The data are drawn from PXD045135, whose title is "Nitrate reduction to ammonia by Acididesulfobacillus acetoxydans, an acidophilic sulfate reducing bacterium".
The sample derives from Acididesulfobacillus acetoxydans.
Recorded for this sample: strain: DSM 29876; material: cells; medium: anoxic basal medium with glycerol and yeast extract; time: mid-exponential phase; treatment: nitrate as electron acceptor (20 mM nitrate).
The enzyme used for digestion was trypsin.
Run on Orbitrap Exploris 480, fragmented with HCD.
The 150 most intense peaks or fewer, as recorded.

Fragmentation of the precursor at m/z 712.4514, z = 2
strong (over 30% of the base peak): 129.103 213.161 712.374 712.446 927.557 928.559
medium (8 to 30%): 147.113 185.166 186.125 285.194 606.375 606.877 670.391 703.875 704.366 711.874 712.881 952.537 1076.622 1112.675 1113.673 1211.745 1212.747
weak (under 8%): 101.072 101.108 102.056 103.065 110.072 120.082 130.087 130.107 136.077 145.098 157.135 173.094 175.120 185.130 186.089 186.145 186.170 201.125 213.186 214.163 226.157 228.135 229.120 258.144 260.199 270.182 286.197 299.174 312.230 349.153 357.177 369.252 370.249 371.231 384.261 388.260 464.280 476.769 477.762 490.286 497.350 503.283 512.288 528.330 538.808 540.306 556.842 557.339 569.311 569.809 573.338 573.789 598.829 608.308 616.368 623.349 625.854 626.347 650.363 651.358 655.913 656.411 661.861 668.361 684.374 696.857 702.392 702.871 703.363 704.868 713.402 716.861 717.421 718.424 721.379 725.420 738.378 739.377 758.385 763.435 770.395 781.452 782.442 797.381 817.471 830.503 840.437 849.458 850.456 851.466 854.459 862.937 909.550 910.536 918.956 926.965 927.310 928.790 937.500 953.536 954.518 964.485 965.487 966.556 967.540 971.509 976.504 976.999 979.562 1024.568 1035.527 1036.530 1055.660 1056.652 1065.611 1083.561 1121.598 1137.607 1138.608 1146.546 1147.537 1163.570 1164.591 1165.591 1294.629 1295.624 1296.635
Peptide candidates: {"LVVGKPLTLDQLK": 0.99}
Mods: none
Formula: C66H118N16O18
Monoisotopic mass: 1422.8810 Da
Mass error: +5.1 ppm
Matched intensity: 53%
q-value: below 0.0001
From protein: 1-acyl-sn-glycerol-3-phosphate acyltransferase (DEACI_2599, A0A8S0VXL7)
Protein positions: 159-171
Protein's organism: Acididesulfobacillus acetoxydans
Measured neutral mass: 1422.888 Da
Fragment assignments:
101.072	immonium Q
101.108	immonium K
129.103	y1-18
130.087	y1-17
130.107	y1-18 iso1
147.113	y1
185.166	a2
186.125	int(GK)
213.161	b2
214.163	b2 iso1
226.157	int(KP)
260.199	y2
285.194	int(VGK)
286.197	int(VGK) iso1
312.230	b3
357.177	int(LDQ)
369.252	b4
370.249	y3-18
371.231	y3-17
384.261	int(VVGK)
388.260	y3
464.280	y8^2
497.350	b5
503.283	y4
528.330	y9^2
540.306	int(PLTLD)
556.842	y10^2
557.339	y10^2 iso1
606.375	y11^2
606.877	y11^2 iso1
616.368	y5
655.913	y12^2
656.411	y12^2 iso1
668.361	int(PLTLDQ)
717.421	y6
718.424	y6 iso1
830.503	y7
909.550	y8-18
910.536	y8-17
927.557	y8
928.559	y8 iso1
1055.660	y9
1112.675	y10
1113.673	y10 iso1
1211.745	y11
1212.747	y11 iso1
Likely also present: EVLEHFPGEVLR (2+, m/z 712.89): y1 175.120, b2 229.120, y5 573.338, b5 608.308, y6 670.391, y8 954.518, y9 1083.561